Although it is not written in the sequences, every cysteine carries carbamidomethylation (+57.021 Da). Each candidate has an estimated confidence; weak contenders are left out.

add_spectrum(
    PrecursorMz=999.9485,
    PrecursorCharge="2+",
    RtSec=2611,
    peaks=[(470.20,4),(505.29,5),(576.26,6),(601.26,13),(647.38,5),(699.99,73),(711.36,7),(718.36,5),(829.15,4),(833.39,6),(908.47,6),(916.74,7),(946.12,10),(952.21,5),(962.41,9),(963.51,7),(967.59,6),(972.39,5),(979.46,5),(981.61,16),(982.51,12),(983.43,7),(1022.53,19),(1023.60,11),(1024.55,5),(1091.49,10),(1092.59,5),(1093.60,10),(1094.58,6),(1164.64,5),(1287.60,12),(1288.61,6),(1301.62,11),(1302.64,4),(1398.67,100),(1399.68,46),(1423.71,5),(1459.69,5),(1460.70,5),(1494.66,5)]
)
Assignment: AADDDLPPLEEDAAAGEGSR - good, 90%
Mods: none
Molecular formula: C81H127N23O36
Explained intensity: 65%
Measured neutral mass: 1997.882 Da
Order taken from the database: A1-L6, P8-L9, G16-R20
Marked peaks: 505.29 is y5; 576.26 is y6; 647.38 is y7; 718.36 is y8; 833.39 is y9; 962.41 is y10; 1091.49 is y11; 1301.62 is y13; 1398.67 is y14; 699.99 is y14++; 601.26 is b6; 908.47 is b9; 1423.71 is b14; 1494.66 is b15; 470.20 is b5-H2O; 1092.59 is y11 13C; 1302.64 is y13 13C; 1399.68 is y14 13C

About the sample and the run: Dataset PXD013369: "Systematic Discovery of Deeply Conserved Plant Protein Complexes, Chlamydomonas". Biological source: Chlamydomonas reinhardtii. Recorded for this sample: run type: fraction series; material: whole cells; fraction: 50. The protease used was trypsin. Note that fragmentation was by CID. Fragment masses are of low resolution, good to about 0.5 m/z.